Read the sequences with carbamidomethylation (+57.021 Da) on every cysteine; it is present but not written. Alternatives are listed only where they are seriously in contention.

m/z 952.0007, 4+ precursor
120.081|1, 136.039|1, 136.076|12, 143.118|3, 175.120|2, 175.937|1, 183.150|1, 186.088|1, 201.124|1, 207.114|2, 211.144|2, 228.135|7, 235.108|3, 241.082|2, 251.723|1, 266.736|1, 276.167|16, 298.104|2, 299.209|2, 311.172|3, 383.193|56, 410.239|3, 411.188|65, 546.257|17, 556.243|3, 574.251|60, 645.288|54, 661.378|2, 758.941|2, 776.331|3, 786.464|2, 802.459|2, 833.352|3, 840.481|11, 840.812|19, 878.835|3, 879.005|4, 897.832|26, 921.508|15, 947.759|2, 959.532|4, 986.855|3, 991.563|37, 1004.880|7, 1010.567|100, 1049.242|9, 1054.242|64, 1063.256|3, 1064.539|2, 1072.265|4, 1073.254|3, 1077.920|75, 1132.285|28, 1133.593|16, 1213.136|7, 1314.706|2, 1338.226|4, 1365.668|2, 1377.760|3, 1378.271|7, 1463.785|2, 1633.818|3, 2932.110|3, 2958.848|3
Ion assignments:
- imm F, 120.081
- imm Y, 136.076
- y1, 175.120
- PL-28 internal, 183.150
- QG internal, 186.088
- SL internal, 201.124
- YA-28 internal, 207.114
- PL internal, 211.144
- VQ internal, 228.135
- YA internal, 235.108
- b2, 241.082
- y2, 276.167
- b3, 298.104
- a4, 383.193
- b4, 411.188
- a5, 546.257
- b5-18, 556.243
- b5, 574.251
- b6, 645.288
- b7, 776.331
- y15^2+, 786.464
- y22^3+, 802.459
- b8, 833.352
- y23^3+, 840.481
- y23^3+ 13C, 840.812
- y17^2+, 879.005
- y25^3+, 897.832
- y26^3+, 921.508
- y28^3+, 991.563
- y29^3+, 1010.567
- y30^3+, 1054.242
- y31^3+, 1077.920
- y32^3+, 1132.285
Leading candidate: [Gln->pyro-Glu]-QEGLYAMGPLAGDNFVRFVQGGALAVASSLLRKETR [90%]
Matched intensity: 86%
Cleavages seen: 15 of 35
Observed mass: 3803.974 Da

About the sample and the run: The specimen is from Homo sapiens. Proteins were proteolysed with trypsin. Fragmentation | HCD.